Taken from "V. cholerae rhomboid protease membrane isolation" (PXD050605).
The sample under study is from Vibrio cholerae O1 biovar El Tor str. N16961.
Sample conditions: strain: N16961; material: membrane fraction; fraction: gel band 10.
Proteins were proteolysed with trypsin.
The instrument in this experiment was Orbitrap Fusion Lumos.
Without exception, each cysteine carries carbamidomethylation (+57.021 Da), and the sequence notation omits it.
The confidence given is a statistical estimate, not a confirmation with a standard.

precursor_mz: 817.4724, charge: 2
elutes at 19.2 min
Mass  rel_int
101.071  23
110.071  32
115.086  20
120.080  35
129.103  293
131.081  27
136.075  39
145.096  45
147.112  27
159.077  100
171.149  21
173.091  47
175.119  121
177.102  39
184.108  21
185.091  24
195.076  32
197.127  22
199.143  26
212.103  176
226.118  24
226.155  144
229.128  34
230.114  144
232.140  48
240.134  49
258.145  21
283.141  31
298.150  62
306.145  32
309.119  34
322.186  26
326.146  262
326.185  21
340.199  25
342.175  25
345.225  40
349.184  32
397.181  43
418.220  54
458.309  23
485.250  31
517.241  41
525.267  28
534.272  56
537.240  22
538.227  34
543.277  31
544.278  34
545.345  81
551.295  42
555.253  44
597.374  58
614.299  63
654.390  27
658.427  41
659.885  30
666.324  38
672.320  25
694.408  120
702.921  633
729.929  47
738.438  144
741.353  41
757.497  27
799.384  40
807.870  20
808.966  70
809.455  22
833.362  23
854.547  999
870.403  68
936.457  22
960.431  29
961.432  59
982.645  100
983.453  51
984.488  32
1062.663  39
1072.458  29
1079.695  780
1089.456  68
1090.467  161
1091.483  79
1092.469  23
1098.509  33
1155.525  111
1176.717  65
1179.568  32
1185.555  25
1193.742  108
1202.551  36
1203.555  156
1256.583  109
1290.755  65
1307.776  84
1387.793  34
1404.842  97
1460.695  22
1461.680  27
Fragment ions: 131.081 [a2] | 159.077 [b2] | 175.119 [y1] | 197.127 [int(PV)] | 212.103 [b3-18] | 226.155 [int(PK)] | 230.114 [b3] | 232.140 [y2] | 240.134 [int(AAP)] | 283.141 [int(APN)] | 326.146 [int(PNN)] | 340.199 [int(NPK)] | 345.225 [y3] | 397.181 [int(APNN)] | 458.309 [y4] | 537.240 [b6-18] | 538.227 [b6-17] | 545.345 [y5] | 551.295 [int(PNNPK)] | 555.253 [b6] | 597.374 [y11^2+] | 654.390 [y12^2+] | 658.427 [y6] | 694.408 [y13-17^2+] | 702.921 [y13^2+] | 729.929 [y14-17^2+] | 738.438 [y14^2+] | 757.497 [y7] | 808.966 [precursor-17^2+] | 854.547 [y8] | 982.645 [y9] | 1062.663 [y10-17] | 1079.695 [y10] | 1176.717 [y11-17] | 1193.742 [y11] | 1290.755 [y12-17] | 1307.776 [y12] | 1387.793 [y13-17] | 1404.842 [y13]
ID: SAAPNNPKPVISIIGR (confidence 99%)
Modifications: none
Monoisotopic mass: 1632.9311 Da
Precursor mass error: -0.5 ppm
Cleavages seen: 14 of 15
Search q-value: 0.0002
Source protein: NodB homology domain-containing protein (VC_0239, Q9KVA7)
Protein positions: 163-178
Organism: Vibrio cholerae
Measured neutral mass: 1632.930 Da